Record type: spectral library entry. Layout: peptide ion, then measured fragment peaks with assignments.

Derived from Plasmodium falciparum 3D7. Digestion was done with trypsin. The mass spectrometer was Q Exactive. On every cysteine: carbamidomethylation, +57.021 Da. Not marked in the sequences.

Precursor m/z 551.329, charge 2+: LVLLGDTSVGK
126.091   14
129.102   41 (y1-H2O)
136.076   58
147.113   19 (y1)
159.092   15
175.119   28
185.165   764 (a2)
186.124   20 (y2-H2O)
187.107   11 (y2-NH3)
199.181   173 (internal LL-CO)
204.135   98 (y2)
213.160   713 (b2)
223.109   18
227.176   88 (internal LL)
270.145   22
281.222   54
284.197   13 (internal LLG)
303.203   53 (y3)
326.244   228 (b3)
343.124   14
347.203   51
373.115   13
390.235   67 (y4)
399.223   12 (internal LLGD)
439.183   10
442.193   23
454.232   12
460.207   18
491.282   196 (y5)
517.307   44
518.319   12
555.278   49
573.293   13
606.311   64 (y6)
663.329   1000 (y7)
668.365   29
776.413   638 (y8)
871.478   24
889.499   988 (y9)
889.659   18
988.571   29 (y10)
P(correct): 0.99

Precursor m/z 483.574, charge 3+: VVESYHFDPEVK
120.081   62 (Imm-F)
120.236   31
129.102   238 (y1-H2O)
130.087   188 (y1-NH3)
136.076   379 (Imm-Y)
147.113   233 (y1)
153.576   33
163.602   34
171.114   33
171.149   787 (a2)
172.135   50
175.118   46
184.597   37
193.098   226
198.363   42
199.145   134 (b2)
201.124   70
217.137   67
217.179   42
227.103   136 (internal PE)
246.180   553 (y2)
261.161   59
271.495   59
276.205   55
326.171   62 (internal PEV)
370.752   63
382.148   110
400.162   223 (internal HFD)
405.398   71
419.232   68
436.218   149 (y7^2+)
471.197   73
472.276   1000 (y4)
499.188   91
517.749   95 (y8^2+)
552.202   76
617.281   101 (y10-NH3^2+)
626.269   102
761.283   264
779.301   218
878.368   128
972.078   102
P(correct): 0.99

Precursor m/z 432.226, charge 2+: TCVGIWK
120.079   35
129.102   94 (y1-H2O)
130.086   103 (y1-NH3)
133.043   13 (Imm-C(cam))
136.075   19
141.103   11
143.118   29 (internal GI-CO)
145.097   72
147.113   128 (y1)
153.066   25
159.091   305 (Imm-W)
170.060   23
171.077   37
171.114   12 (internal GI)
175.119   26
187.088   22
208.954   208
210.022   28
210.950   242
212.947   22
215.085   14
218.060   21
223.155   21
227.049   171
231.435   13
232.112   121 (internal CV-CO)
234.091   108 (a2)
244.075   24 (b2-H2O)
253.492   14
255.079   36
260.106   40 (internal CV)
262.085   350 (b2)
270.146   122
270.183   81 (internal VGI)
288.171   82
288.199   21
298.155   79
300.172   28 (internal IW)
315.183   86 (y2-H2O)
316.166   98 (y2-NH3)
317.127   38 (internal CVG)
320.919   39
322.916   18
333.156   16 (a3)
333.192   721 (y2)
338.200   85
344.976   17
369.201   21
381.703   55 (y6^2+)
402.210   38
413.846   17
418.175   19 (b4)
428.266   38 (y3-H2O)
430.211   24 (internal CVGI)
446.276   66 (y3)
456.261   83 (internal VGIW)
503.299   601 (y4)
602.366   1000 (y5)
631.272   24
762.391   272 (y6)
825.644   28
P(correct): 0.99

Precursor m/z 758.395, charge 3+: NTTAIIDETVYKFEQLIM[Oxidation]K
129.066   63
129.103   237 (y1-H2O)
136.076   59 (Imm-Y)
143.082   255
157.134   46
171.077   350
173.092   95 (internal TA)
188.103   565 (a2)
198.088   79 (b2-H2O)
199.072   60 (b2-NH3)
216.098   1000 (b2)
230.150   211 (y2-CH4SO)
250.119   53
256.130   70
268.166   84 (internal TAI-H2O)
281.125   179
282.107   59
286.177   89 (internal TAI)
292.166   50 (internal YK)
294.148   548 (y2)
299.135   375 (b3-H2O)
328.114   67 (internal DET-H2O)
343.235   60 (y3-CH4SO)
346.125   72 (internal DET)
352.163   58
353.147   51
368.627   45
370.173   331 (b4-H2O)
371.155   58 (b4-NH3)
388.182   88 (b4)
407.234   101 (y3)
427.183   72
441.199   57
494.534   55
520.320   56 (y4)
661.716   60
671.153   50
740.900   70 (y12-CH4SO^2+)
772.909   103 (y12^2+)
778.401   69
809.424   60
830.412   93 (y13^2+)
855.460   68
860.496   111
912.007   118
912.494   81
924.477   237 (y7)
935.519   75
943.498   87 (y15^2+)
947.027   117
947.517   91
998.047   75
1031.063   72
1152.643   69
1156.747   76
1215.654   98 (y9)
1472.503   70
1660.823   211
1708.908   229 (y14-CH4SO)
1772.911   645 (y14)
1774.895   173
1885.989   380 (y15)
1957.030   393 (y16)
2058.068   335 (y17)
P(correct): 0.99